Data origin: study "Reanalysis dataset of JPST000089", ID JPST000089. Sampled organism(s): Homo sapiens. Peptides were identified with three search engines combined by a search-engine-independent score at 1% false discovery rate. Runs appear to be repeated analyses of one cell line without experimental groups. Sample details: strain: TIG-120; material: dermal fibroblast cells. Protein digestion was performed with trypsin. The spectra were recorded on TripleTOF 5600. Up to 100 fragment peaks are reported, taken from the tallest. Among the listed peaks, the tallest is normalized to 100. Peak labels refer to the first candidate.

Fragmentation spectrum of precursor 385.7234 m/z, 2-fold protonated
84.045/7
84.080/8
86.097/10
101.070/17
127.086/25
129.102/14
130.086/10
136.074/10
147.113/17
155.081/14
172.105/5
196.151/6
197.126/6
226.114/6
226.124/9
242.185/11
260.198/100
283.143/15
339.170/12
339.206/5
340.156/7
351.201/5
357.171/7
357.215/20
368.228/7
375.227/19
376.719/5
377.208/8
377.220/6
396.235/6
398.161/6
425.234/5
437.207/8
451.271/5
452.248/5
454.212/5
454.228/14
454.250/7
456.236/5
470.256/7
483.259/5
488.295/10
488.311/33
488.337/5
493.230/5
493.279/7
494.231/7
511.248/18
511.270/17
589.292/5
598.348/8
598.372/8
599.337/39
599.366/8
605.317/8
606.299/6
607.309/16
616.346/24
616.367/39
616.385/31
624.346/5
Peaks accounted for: 147.113 y(1) +K, 260.198 y(2) +I, 375.227 y(3) +D, 488.311 y(4) +I, 616.367 y(5) +Q, 357.215 y(6)²⁺ +P, 155.081 b(2) +GP, 283.143 b(3) +Q, 511.248 b(5) +ID, 624.346 b(6) +I, 129.102 y(1)-H2O, 130.086 y(1)-NH3, 242.185 y(2)-H2O, 598.348 y(5)-H2O, 599.337 y(5)-NH3, 494.231 b(5)-NH3, 607.309 b(6)-NH3, 127.086 a(2), 483.259 a(5), 376.719 precursor-H2O²⁺, 377.208 precursor-NH3²⁺, 339.206 internal PQI, 454.228 internal PQID, 84.045 imm(Q-NH3), 84.080 imm(K-NH3), 86.097 imm(L/I)
Ranking: {"GPQIDIK": "secure, 99%"}
PTMs: none
Molecular formula: C34H59N9O11
Calculated monoisotopic mass: 769.4334 Da
Intensity explained: 62%
Cleavages seen: 6 of 6